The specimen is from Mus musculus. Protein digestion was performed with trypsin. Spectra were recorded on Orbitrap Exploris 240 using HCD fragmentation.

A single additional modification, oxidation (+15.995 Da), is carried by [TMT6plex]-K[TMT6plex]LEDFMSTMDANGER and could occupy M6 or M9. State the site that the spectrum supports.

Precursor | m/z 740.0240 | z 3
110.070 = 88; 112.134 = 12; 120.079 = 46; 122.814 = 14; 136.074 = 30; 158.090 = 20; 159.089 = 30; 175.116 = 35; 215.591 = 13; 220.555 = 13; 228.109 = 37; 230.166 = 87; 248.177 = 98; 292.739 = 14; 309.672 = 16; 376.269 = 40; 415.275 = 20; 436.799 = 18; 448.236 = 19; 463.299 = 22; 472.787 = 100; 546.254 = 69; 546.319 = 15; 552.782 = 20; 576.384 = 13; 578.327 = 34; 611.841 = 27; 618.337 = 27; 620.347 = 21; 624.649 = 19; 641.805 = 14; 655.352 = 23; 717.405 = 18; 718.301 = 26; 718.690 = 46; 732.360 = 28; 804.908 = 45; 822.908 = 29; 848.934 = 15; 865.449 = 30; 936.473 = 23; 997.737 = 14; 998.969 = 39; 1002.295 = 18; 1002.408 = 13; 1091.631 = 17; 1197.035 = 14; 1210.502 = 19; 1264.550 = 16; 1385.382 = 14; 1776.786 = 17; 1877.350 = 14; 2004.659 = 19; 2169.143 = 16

It is on M9, making the peptide [TMT6plex]-K[TMT6plex]LEDFMSTM[Oxidation]DANGER. The ion evidence from b6^2 at 611.841 and b7^2 at 655.352 matches a modified M9 and not a modification on M6.

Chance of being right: 95%
Labelled peaks: 120.079 -> Imm-F; 158.090 -> y1-NH3; 175.116 -> y1; 230.166 -> whole tag; 415.275 -> b3^2; 472.787 -> b4^2; 546.254 -> y5; 546.319 -> b5^2; 611.841 -> b6^2; 655.352 -> b7^2; 718.690 -> prec-CH4SO^3; 1091.631 -> b5; 1210.502 -> y11-CH4SO